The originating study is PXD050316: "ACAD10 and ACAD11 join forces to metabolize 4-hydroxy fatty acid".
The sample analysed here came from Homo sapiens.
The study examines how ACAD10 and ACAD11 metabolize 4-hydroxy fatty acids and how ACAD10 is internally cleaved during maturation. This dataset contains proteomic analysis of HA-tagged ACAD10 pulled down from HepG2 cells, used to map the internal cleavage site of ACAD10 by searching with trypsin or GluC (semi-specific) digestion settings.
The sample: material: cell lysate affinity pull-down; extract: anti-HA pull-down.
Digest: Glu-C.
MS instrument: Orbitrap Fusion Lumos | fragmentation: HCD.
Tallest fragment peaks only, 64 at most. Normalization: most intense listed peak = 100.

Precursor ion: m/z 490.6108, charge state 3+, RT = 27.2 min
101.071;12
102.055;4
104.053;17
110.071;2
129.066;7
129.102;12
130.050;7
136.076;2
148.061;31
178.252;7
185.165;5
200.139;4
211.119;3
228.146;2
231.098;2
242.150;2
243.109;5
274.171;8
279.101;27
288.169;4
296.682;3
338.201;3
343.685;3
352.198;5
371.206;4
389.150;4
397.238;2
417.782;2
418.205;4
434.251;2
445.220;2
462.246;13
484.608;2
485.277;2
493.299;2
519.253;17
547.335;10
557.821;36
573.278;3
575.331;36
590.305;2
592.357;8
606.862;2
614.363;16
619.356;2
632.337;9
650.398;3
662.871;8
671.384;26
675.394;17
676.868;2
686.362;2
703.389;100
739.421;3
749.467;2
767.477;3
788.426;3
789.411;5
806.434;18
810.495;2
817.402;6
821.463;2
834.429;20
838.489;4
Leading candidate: GANLGRIGVITNRE
Posterior probability: 99%
Monoisotopic mass: 1468.8110 Da
Error: -0.3 ppm
Share of listed intensity explained: 34%
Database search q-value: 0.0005
Protein's organism: Homo sapiens
Fragment ions: 148.061 = y1+; 418.205 = y3+; 519.253 = y4+; 632.337 = y5+; 788.426 = y7+; 557.821 = y10++; 614.363 = y11++; 671.384 = y12++; 129.066 = b2+; 243.109 = b3+; 739.421 = b8+; 838.489 = b9+; 130.050 = y1-H2O+; 662.871 = y12-NH3++; 821.463 = b9-NH3+; 101.071 = a2+; 810.495 = a9+; 484.608 = precursor-H2O+++; 102.055 = Imm-E